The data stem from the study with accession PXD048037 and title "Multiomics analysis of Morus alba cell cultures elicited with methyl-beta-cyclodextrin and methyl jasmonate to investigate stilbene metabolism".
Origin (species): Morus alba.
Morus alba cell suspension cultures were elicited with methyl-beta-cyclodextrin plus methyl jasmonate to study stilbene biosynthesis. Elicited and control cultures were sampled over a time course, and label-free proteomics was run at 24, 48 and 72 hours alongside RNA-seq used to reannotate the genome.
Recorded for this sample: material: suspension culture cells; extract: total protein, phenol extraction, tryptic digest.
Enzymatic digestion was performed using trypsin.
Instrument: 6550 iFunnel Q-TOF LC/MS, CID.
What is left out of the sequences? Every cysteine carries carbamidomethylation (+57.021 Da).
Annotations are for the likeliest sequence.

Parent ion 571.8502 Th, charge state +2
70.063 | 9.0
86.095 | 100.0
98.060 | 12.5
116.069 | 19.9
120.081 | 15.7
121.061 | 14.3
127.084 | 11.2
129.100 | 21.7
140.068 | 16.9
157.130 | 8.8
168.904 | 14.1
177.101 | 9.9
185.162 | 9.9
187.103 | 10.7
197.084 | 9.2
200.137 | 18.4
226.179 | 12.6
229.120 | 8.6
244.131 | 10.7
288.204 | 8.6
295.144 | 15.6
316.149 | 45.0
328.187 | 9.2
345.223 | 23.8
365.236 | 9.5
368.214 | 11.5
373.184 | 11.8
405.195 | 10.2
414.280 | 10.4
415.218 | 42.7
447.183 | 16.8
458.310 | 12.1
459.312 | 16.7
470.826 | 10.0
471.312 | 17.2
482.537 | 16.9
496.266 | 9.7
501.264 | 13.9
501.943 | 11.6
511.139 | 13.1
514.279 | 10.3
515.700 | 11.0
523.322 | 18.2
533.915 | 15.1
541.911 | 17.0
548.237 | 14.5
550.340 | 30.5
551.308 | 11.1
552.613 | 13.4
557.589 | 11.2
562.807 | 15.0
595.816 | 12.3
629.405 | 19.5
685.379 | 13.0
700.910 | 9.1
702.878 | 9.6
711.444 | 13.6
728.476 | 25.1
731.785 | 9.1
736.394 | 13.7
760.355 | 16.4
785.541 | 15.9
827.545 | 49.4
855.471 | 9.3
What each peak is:
* 288.204 = y2 +LR
* 345.223 = y3 +G
* 458.310 = y4 +I
* 629.405 = y5 +K(carb)
* 728.476 = y6 +V
* 827.545 = y7 +V
* 414.280 = y7^2
* 470.826 = y8^2 +I
* 316.149 = b3 +SDI
* 415.218 = b4 +V
* 514.279 = b5 +V
* 685.379 = b6 +K(carb)
* 711.444 = y6-NH3
* 328.187 = internal DIV
* 86.095 = L/I immonium
What it could be:
1) SDIVVK(carb)IGLR (prob. 90%)
Chemical formula: C50H91N15O15
Theoretical neutral mass: 1141.6819 Da
Cleavages seen: 7 of 9
Measured neutral mass: 1141.686 Da